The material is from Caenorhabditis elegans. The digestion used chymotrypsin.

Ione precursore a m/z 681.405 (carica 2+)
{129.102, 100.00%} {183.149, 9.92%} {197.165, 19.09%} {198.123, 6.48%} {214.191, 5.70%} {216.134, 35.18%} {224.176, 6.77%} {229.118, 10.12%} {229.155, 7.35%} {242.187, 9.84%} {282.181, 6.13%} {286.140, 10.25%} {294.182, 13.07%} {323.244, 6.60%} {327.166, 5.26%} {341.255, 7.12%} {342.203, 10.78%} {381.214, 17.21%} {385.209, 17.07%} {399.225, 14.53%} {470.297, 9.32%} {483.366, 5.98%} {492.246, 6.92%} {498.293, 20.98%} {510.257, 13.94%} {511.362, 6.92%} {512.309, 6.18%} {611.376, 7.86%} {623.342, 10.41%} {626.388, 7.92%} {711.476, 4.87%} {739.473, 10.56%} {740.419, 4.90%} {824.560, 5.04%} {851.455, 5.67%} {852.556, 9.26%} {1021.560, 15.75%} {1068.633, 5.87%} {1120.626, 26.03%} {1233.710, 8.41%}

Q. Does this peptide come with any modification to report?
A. None to report.

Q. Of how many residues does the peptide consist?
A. Peptide length = 12 residues.

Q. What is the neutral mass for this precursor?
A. 1360.795 Da, found by subtracting 1.00728 from the m/z and multiplying the difference by 2.

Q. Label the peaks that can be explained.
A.
  294.182 y2+
  381.214 y3+
  510.257 y4+
  623.342 y5+
  851.455 y7+
  1021.560 y9+
  1120.626 y10+
  1233.710 y11+
  242.187 b2+
  341.255 b3+
  511.362 b5+
  626.388 b6+
  739.473 b7+
  852.556 b8+
  1068.633 b10+
  492.246 y4-H2O+
  224.176 b2-H2O+
  323.244 b3-H2O+
  214.191 a2+
  483.366 a5+
  711.476 a7+
  824.560 a8+
  286.140 GID internal
  342.203 IDL internal
  385.209 VGID internal
  399.225 GIDL internal

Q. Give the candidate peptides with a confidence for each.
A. KIVGIDLIESKF
Certainty: 99%
Competing matches: -

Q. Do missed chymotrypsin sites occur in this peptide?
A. Missed cleavages: 1; C-terminal to L7.

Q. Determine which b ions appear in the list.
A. b2, b3, b5, b6, b7, b8 and b10.

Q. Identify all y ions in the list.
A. y2, y3, y4, y5, y7, y9, y10 and y11.

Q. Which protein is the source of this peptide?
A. Alcohol dehydrogenase class-3 (adh-5, Q17335), residues 221 to 232.